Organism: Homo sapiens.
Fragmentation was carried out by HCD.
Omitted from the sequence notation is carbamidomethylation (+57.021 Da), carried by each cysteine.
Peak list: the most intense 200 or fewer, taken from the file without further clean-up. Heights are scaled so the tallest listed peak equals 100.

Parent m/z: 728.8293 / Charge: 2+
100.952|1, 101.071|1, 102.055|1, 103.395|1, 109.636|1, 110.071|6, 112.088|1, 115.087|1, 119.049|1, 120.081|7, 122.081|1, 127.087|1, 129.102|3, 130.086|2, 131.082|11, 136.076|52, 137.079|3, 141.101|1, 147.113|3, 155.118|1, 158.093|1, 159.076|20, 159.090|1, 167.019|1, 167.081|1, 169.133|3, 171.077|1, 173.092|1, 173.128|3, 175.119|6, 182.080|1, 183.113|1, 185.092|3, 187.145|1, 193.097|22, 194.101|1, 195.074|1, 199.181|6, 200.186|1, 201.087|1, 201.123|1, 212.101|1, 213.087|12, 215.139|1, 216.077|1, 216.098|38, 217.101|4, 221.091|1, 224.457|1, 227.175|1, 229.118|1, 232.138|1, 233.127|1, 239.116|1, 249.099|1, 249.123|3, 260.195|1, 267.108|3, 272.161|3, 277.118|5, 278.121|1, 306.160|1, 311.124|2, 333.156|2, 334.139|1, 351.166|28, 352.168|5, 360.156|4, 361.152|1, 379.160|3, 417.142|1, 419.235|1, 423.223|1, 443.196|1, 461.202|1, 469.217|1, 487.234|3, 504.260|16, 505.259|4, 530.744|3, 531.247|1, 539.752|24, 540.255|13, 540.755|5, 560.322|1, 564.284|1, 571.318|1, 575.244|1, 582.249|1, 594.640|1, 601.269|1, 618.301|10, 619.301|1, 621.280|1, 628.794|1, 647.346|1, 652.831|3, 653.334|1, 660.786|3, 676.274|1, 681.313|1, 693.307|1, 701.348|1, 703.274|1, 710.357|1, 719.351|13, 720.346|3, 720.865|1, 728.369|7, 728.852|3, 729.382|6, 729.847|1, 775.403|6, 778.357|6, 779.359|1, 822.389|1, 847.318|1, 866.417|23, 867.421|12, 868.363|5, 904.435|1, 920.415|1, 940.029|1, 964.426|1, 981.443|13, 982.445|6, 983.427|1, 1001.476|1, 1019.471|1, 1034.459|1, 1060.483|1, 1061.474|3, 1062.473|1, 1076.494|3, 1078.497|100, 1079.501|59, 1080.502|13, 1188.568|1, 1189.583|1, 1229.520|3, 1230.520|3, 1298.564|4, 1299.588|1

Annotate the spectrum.
112.088  imm. R-NH3
120.081  imm. F
131.082  a2
136.076  imm. Y
137.079  imm. Y isotope
158.093  y1-NH3
159.076  b2
175.119  y1
185.092  PD-CO internal
193.097  GY-CO internal
194.101  GY-CO internal isotope
212.101  NP internal
213.087  PD internal
216.098  b3
217.101  b3 isotope
221.091  GY internal
249.123  FT internal
306.160  y2
351.166  a4
352.168  a4 isotope
360.156  PDF internal
361.152  b4-H2O
379.160  b4
461.202  PDFT internal
487.234  y4-NH3
504.260  y4
530.744  y9-H2O²⁺
531.247  y9-H2O²⁺ isotope
539.752  y9²⁺
540.255  y9²⁺ isotope
540.755  y9²⁺ 2nd isotope
575.244  PDFTN internal
601.269  y5-NH3
618.301  y5
619.301  y5 isotope
621.280  y10²⁺
719.351  y6
866.417  y7
867.421  y7 isotope
964.426  y8-NH3
981.443  y8
982.445  y8 isotope
1060.483  y9-H2O
1061.474  y9-NH3
1062.473  y9-NH3 isotope
1078.497  y9
1079.501  y9 isotope
1080.502  y9 2nd isotope

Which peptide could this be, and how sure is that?
  SAGYPDFTNPTMR, probability 0.99

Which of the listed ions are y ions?
y1, y2, y4, y5, y6, y7, y8, y9 and y10.

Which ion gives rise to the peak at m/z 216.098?
The identity of the m/z 216.098 peak is b3: the first 3 residues (SAG), charge 1+.

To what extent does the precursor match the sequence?
Error -0.8 ppm vs. calculated m/z 728.8299.